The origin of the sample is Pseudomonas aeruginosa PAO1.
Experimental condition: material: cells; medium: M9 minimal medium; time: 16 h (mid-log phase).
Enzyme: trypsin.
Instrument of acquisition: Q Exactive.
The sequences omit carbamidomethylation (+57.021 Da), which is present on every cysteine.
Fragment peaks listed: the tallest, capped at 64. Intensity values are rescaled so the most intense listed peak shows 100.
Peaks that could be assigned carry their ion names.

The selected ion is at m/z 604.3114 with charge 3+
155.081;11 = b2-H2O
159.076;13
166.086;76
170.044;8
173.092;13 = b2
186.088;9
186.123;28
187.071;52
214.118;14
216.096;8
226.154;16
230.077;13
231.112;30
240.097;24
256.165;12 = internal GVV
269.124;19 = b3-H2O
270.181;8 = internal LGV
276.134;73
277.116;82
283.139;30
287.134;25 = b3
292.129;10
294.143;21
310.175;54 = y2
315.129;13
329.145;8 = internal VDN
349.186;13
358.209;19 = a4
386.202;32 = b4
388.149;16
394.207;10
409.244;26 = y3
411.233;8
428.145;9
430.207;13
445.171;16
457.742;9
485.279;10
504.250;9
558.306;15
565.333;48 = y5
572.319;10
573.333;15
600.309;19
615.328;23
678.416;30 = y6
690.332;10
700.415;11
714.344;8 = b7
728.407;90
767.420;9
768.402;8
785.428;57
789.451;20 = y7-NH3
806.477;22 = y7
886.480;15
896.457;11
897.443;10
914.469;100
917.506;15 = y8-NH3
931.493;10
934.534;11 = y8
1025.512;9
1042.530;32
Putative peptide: ATNVVDNYQQLGVVYK (90%)
Molecular formula: C81H127N21O26 | Calculated mass: 1809.9261 Da | Share of listed intensity explained: 26% | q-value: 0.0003
Another precursor seems to contribute: KPGQFGLGEQF (2+), giving 166.086 y1; 226.154 b2; 294.143 y2; 411.233 b4; 558.306 b5; 615.328 b6; 728.407 b7; 785.428 b8; 914.469 b9; 1042.530 b10